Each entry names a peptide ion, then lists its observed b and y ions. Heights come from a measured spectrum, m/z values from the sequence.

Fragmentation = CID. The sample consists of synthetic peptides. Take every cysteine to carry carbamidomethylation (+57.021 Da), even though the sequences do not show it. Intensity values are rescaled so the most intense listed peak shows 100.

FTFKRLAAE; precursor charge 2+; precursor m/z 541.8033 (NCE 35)
219.098,12.0% "y_2"
249.123,21.0% "b_2"
290.135,3.0% "y_3"
340.698,4.0% "b_5++"
344.211,15.0% "y_6++"
396.192,2.0% "b_3"
397.240,5.0% "b_6++"
403.219,9.0% "y_4"
417.745,100.0% "y_7++"
432.758,37.0% "b_7++"
468.277,90.0% "b_8++"
524.287,44.0% "b_4"
559.320,50.0% "y_5"
680.388,19.0% "b_5"
687.415,97.0% "y_6"
793.472,11.0% "b_6"
834.483,93.0% "y_7"
864.509,22.0% "b_7"
935.531,18.0% "y_8"

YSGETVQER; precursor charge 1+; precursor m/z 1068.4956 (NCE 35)
432.220,6.0% "y_3"
437.167,5.0% "b_4"
531.289,13.0% "y_4"
538.214,2.0% "b_5"
632.336,100.0% "y_5"
637.283,4.0% "b_6"
761.379,7.0% "y_6"
765.341,6.0% "b_7"
818.400,22.0% "y_7"
894.384,5.0% "b_8"
905.432,9.0% "y_8"

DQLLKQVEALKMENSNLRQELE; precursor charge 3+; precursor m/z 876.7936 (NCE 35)
261.145,3.4% "y_2"
357.177,31.0% "b_3"
470.261,13.8% "b_4"
513.285,3.4% "b_9++"
518.246,5.2% "y_4"
569.827,5.2% "b_10++"
598.356,6.9% "b_5"
616.299,3.4% "y_10++"
633.874,5.2% "b_11++"
674.347,43.1% "y_5"
681.820,8.6% "y_11++"
699.395,12.1% "b_12++"
726.414,13.8% "b_6"
745.867,39.6% "y_12++"
763.916,36.2% "b_13++"
787.431,17.2% "y_6"
802.409,15.5% "y_13++"
820.937,27.6% "b_14++"
825.483,13.8% "b_7"
901.474,20.7% "y_7"
902.449,24.1% "y_15++"
921.475,8.6% "b_16++"
951.983,41.4% "y_16++"
954.525,19.0% "b_8"
978.017,8.6% "b_17++"
988.506,32.7% "y_8"
1016.012,58.6% "y_17++"
1025.563,19.0% "b_9"
1056.068,39.6% "b_18++"
1080.060,100.0% "y_18++"
1102.549,55.2% "y_9"
1120.097,15.5% "b_19++"
1136.602,65.5% "y_19++"
1138.647,51.7% "b_10"
1184.618,32.7% "b_20++"
1193.144,37.9% "y_20++"
1231.591,34.5% "y_10"
1241.160,17.2% "b_21++"
1266.742,8.6% "b_11"
1362.632,50.0% "y_11"
1490.727,5.2% "y_12"

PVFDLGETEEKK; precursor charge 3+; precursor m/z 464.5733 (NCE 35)
147.113,3.0% "y_1"
197.128,9.0% "b_2"
275.208,9.0% "y_2"
317.674,14.0% "y_5++"
344.197,2.0% "b_3"
382.195,2.0% "y_6++"
404.250,4.0% "y_3"
410.706,7.0% "y_7++"
459.224,16.0% "b_4"
467.248,1.0% "y_8++"
524.761,3.0% "y_9++"
533.293,5.0% "y_4"
572.308,5.0% "b_5"
598.296,100.0% "y_10++"
623.304,2.0% "b_11++"
629.329,5.0% "b_6"
634.341,10.0% "y_5"
647.830,17.0% "y_11++"
758.372,7.0% "b_7"
763.383,2.0% "y_6"
820.405,5.0% "y_7"
859.420,1.0% "b_8"
988.462,2.0% "b_9"

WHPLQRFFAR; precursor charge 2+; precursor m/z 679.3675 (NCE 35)
246.156,2.5% "y_2"
324.146,67.5% "b_2"
393.224,2.5% "y_3"
469.272,1.2% "y_7++"
517.798,100.0% "y_8++"
534.282,3.8% "b_4"
540.293,12.5% "y_4"
556.793,3.8% "b_8++"
586.328,27.5% "y_9++"
592.312,5.0% "b_9++"
662.341,42.5% "b_5"
696.394,1.2% "y_5"
818.442,6.2% "b_6"
824.453,2.5% "y_6"
937.537,5.0% "y_7"
965.510,2.5% "b_7"
1034.589,46.2% "y_8"
1112.579,5.0% "b_8"
1183.616,25.0% "b_9"

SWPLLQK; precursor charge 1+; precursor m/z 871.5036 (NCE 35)
274.119,2.0% "b_2"
275.171,3.0% "y_2"
371.171,3.0% "b_3"
388.255,9.0% "y_3"
484.255,4.0% "b_4"
501.340,1.0% "y_4"
597.340,8.0% "b_5"
598.392,100.0% "y_5"
725.398,5.0% "b_6"
784.472,1.0% "y_6"

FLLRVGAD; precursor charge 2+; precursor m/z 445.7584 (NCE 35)
134.045,2.0% "y_1"
205.082,3.0% "y_2"
261.160,34.0% "b_2"
262.103,6.0% "y_3"
361.172,7.0% "y_4"
372.224,1.0% "y_7++"
374.244,4.0% "b_3"
379.240,6.0% "b_7++"
517.273,11.0% "y_5"
530.345,9.0% "b_4"
629.413,6.0% "b_5"
630.357,100.0% "y_6"
686.435,4.0% "b_6"
743.441,4.0% "y_7"
757.472,8.0% "b_7"